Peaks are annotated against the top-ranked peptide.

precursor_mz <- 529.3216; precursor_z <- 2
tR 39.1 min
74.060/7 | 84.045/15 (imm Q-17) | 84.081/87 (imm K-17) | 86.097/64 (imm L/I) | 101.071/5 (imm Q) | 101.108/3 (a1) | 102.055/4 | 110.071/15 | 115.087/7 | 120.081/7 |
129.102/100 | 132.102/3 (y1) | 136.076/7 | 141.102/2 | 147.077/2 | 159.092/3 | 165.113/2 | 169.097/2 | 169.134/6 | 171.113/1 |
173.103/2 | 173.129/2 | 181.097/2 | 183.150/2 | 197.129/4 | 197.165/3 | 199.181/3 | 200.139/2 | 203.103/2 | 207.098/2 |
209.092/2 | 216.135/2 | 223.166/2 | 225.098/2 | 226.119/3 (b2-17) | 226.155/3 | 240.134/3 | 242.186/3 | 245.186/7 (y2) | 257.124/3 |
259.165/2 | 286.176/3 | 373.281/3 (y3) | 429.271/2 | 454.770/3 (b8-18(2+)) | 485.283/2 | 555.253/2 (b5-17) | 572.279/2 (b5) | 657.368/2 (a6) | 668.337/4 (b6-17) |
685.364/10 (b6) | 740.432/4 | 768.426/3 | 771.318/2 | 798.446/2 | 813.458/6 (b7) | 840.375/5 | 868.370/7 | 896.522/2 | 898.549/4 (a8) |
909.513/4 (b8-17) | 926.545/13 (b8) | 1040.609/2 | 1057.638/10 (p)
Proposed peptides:
1. KNSNQIKIL (very strong, 98%)
Mods: none | Monoisotopic mass: 1056.6291 Da | Protein: T-cell surface glycoprotein CD4 (CD4, P01730) | Position in protein: 54-62 | Taxon: Homo sapiens | Measured neutral mass: 1056.629 Da | Stretches of unproven order: K1-Q5

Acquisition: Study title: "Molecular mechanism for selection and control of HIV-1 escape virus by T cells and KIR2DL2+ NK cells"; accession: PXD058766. The study's record names Homo sapiens and Human immunodeficiency virus 1. Conditions of this sample: strain: CD4.221-C*12:02; material: B lymphoblastoid cells; treatment: HIV-1 NL4-3 PolV472A infection; genotype: virus Pol V472A mutant; time: 3 days post infection; extract: HLA class I peptides (W6/32 immunoprecipitation); fraction: even fraction pool. The peptides were analyzed without enzymatic digestion. Measured on Q Exactive HF.